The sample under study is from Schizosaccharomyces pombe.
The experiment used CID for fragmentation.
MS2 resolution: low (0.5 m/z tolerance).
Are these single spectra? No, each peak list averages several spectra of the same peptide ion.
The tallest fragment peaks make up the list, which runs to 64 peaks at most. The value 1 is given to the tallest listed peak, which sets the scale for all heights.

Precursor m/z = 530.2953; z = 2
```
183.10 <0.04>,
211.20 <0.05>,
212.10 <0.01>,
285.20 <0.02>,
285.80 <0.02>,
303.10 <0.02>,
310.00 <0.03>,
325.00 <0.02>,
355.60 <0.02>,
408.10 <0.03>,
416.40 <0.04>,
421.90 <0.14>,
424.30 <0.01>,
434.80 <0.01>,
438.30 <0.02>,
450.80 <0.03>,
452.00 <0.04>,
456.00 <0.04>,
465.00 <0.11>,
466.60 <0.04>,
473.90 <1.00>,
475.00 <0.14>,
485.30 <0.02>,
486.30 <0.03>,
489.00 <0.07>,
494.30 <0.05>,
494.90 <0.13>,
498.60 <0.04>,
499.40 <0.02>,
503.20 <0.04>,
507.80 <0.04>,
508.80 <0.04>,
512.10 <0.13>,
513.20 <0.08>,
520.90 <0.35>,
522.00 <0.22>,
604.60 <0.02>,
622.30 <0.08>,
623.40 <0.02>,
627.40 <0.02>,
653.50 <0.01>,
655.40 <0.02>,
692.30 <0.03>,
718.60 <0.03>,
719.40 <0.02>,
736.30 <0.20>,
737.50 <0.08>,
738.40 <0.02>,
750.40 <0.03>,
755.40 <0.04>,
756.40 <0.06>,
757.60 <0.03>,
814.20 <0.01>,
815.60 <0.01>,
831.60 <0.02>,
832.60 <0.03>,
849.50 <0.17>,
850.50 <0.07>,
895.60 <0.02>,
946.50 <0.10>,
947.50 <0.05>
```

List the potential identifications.
IPLNTPNYK, 99%

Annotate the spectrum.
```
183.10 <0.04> a(2),
211.20 <0.05> b(2),
212.10 <0.01> unknown,
285.20 <0.02> unknown,
285.80 <0.02> unknown,
303.10 <0.02> unknown,
310.00 <0.03> y(2),
325.00 <0.02> unknown,
355.60 <0.02> unknown,
408.10 <0.03> unknown,
416.40 <0.04> unknown,
421.90 <0.14> unknown,
424.30 <0.01> unknown,
434.80 <0.01> unknown,
438.30 <0.02> unknown,
450.80 <0.03> unknown,
452.00 <0.04> unknown,
456.00 <0.04> unknown,
465.00 <0.11> y(8)-H2O++,
466.60 <0.04> unknown,
473.90 <1.00> y(8)++,
475.00 <0.14> unknown,
485.30 <0.02> unknown,
486.30 <0.03> unknown,
489.00 <0.07> unknown,
494.30 <0.05> unknown,
494.90 <0.13> unknown,
498.60 <0.04> unknown,
499.40 <0.02> unknown,
503.20 <0.04> unknown,
507.80 <0.04> unknown,
508.80 <0.04> unknown,
512.10 <0.13> unknown,
513.20 <0.08> unknown,
520.90 <0.35> unknown,
522.00 <0.22> unknown,
604.60 <0.02> unknown,
622.30 <0.08> y(5),
623.40 <0.02> y(5) iso1,
627.40 <0.02> unknown,
653.50 <0.01> unknown,
655.40 <0.02> unknown,
692.30 <0.03> unknown,
718.60 <0.03> unknown,
719.40 <0.02> unknown,
736.30 <0.20> y(6),
737.50 <0.08> unknown,
738.40 <0.02> unknown,
750.40 <0.03> b(7),
755.40 <0.04> unknown,
756.40 <0.06> unknown,
757.60 <0.03> unknown,
814.20 <0.01> unknown,
815.60 <0.01> unknown,
831.60 <0.02> unknown,
832.60 <0.03> unknown,
849.50 <0.17> y(7),
850.50 <0.07> y(7) iso1,
895.60 <0.02> unknown,
946.50 <0.10> y(8),
947.50 <0.05> y(8) iso1
```

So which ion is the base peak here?
Ion: y(8)++. m/z: 473.90. Corresponds to the last 8 residues (PLNTPNYK), charge 2+.

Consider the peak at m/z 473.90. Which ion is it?
m/z 473.90, ion y(8)++, the last 8 residues (PLNTPNYK), charge 2+.

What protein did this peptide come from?
Uncharacterized protein tam6, mitochondrial (tam6, G2TRJ5), residues 50 to 58.

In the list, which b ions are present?
b2 and b7.